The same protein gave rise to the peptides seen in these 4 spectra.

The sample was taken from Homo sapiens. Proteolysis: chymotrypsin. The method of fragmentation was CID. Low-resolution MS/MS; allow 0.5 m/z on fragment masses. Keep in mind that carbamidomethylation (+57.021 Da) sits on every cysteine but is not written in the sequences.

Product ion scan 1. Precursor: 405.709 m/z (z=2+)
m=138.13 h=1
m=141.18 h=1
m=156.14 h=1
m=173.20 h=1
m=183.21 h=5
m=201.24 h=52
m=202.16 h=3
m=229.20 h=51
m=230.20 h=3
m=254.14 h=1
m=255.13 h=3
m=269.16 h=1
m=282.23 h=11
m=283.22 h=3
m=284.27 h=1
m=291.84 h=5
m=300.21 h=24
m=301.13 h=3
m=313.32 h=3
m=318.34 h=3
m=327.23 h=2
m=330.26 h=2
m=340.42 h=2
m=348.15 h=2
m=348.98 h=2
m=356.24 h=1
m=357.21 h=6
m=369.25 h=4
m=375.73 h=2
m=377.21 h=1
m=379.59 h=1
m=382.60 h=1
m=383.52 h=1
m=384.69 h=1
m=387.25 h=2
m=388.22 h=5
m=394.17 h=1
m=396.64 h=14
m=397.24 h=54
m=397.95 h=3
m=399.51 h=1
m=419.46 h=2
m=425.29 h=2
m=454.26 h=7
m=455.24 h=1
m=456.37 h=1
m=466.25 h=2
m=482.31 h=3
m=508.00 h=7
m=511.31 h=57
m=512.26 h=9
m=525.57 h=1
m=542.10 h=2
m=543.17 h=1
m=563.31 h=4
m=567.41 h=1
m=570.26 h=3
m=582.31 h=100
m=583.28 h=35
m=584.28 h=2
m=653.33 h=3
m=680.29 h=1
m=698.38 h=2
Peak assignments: y4 454.26, y5 +G 511.31, y6 +A 582.31, y6(2+) 291.84, b2 +DL 229.20, b3 +A 300.21, b4 +G 357.21, b3-18 282.23, a2 201.24, parent-18(2+) 396.64, y4 iso1 455.24, y5 iso1 512.26, y6 iso1 583.28
Putative peptide: DLAGGQHL
Confidence in the match: confident, 99%

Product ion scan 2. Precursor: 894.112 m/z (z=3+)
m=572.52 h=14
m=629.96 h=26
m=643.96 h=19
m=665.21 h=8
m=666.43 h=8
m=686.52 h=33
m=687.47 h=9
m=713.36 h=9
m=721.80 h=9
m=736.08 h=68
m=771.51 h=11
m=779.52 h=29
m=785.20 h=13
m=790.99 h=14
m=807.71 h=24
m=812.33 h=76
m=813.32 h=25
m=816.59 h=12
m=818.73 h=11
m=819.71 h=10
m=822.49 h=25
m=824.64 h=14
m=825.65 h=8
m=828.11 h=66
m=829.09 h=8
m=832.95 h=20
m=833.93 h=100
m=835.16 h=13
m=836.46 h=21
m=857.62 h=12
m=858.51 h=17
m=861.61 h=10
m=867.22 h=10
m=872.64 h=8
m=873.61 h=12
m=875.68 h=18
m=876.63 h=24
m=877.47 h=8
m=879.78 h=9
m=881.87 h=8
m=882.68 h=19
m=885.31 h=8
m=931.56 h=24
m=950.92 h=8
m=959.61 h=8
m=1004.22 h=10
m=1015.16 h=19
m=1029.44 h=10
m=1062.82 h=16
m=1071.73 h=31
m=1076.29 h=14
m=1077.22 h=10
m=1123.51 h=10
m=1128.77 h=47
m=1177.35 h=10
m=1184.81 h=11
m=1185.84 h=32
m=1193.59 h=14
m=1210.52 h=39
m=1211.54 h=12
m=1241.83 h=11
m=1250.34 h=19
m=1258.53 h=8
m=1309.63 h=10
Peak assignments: y9 1123.51, y10 +S 1210.52, y11 +V 1309.63, y15(2+) 875.68, y20(2+) 1184.81, b8 931.56, b10(2+) +PD 572.52, b11 +D 1258.53, b11(2+) 629.96, b12(2+) +I 686.52, b13(2+) +V 736.08, b14(2+) +S 779.52, b15(2+) +N 836.46, b17(2+) +DN 950.92, b18(2+) +K 1015.16, b19(2+) +L 1071.73, b20(2+) +N 1128.77, b21(2+) +N 1185.84, b22(2+) +E 1250.34, b22(3+) 833.93, y10 iso1 1211.54
Putative peptide: AIKERIGYPDDIVSNDNKLNNEY
Confidence in the match: confident, 99%

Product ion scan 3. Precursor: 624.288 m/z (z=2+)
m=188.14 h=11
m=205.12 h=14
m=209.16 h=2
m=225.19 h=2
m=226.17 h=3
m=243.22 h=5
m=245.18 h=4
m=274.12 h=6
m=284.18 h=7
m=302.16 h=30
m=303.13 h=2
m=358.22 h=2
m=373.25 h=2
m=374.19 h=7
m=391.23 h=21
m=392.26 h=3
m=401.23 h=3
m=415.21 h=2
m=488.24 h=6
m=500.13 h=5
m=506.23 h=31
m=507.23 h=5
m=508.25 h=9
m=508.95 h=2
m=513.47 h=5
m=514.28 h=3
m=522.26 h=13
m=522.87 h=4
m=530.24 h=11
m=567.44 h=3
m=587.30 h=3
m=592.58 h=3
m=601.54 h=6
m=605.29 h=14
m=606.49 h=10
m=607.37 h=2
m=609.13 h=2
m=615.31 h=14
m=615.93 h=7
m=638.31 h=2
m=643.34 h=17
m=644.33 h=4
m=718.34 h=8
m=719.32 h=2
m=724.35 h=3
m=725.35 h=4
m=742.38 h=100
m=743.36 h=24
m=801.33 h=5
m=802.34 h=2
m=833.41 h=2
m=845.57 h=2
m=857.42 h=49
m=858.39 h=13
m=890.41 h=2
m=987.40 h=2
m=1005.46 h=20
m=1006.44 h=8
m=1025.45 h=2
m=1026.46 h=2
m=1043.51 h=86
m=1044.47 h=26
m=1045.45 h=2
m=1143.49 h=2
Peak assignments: y1 +W 205.12, y2 +W 391.23, y3 +D 506.23, y4 +V 605.29, y5 +L 718.34, y6 +D 833.41, y7 +G 890.41, y8 +D 1005.46, y9(2+) +K 567.44, b2 +NK 243.22, b3 +D 358.22, b4 +G 415.21, b5 +D 530.24, b6 +L 643.34, b7 +V 742.38, b8 +D 857.42, b9 +W 1043.51, b9(2+) 522.26, y2-18 373.25, y2-17 374.19, y3-18 488.24, y4-18 587.30, y8-18 987.40, b2-18 225.19, b2-17 226.17, b7-18 724.35, b7-17 725.35, b9-18 1025.45, parent-18(2+) 615.31, y2 iso1 392.26, y3 iso1 507.23, b6 iso1 644.33, y5 iso1 719.32, b7 iso1 743.36, b8 iso1 858.39, y8 iso1 1006.44, b9 iso1 1044.47
Putative peptide: NKDGDLVDWW
Confidence in the match: confident, 99%

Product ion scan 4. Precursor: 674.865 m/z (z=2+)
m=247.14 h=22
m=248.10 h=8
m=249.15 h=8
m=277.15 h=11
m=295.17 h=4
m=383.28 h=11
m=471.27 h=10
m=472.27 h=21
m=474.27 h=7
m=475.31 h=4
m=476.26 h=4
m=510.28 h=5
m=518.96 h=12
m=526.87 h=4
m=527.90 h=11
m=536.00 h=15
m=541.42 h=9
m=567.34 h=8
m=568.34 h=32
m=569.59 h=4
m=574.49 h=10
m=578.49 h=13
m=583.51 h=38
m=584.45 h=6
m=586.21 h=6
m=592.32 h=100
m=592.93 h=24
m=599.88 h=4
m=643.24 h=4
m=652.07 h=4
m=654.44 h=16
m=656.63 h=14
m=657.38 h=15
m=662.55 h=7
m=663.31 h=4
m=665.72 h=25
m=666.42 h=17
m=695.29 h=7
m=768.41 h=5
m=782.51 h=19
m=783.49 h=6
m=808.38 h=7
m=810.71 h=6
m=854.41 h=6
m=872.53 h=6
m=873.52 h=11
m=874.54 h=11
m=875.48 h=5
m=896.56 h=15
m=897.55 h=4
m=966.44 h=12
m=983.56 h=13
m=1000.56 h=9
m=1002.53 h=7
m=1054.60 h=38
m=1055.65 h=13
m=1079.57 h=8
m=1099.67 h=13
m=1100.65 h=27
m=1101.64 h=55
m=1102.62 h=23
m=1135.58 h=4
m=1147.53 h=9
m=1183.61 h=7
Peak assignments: y2 +EF 295.17, y5 +NSA 567.34, y6 +Q 695.29, y7 +L 808.38, y9 +GT 966.44, y10 +I 1079.57, b3 +RII 383.28, b5 +GT 541.42, b6 +L 654.44, b7 +Q 782.51, b8 +N 896.56, b9 +S 983.56, b10 +A 1054.60, b10(2+) 527.90, b11 +E 1183.61, b11(2+) 592.32, y2-18 277.15, b11-18(2+) 583.51, parent-18(2+) 665.72, b7 iso1 783.49, b8 iso1 897.55, b10 iso1 1055.65
Putative peptide: RIIGTLQNSAEF
Confidence in the match: confident, 99%

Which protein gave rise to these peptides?
Neprilysin (MME, P08473).

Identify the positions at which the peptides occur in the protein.
AIKERIGYPDDIVSNDNKLNNEY (475-497), NKDGDLVDWW (598-607), DLAGGQHL (632-639), RIIGTLQNSAEF (718-729).

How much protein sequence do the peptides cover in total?
The peptides cover 53 of the 750 residues, i.e. 7%.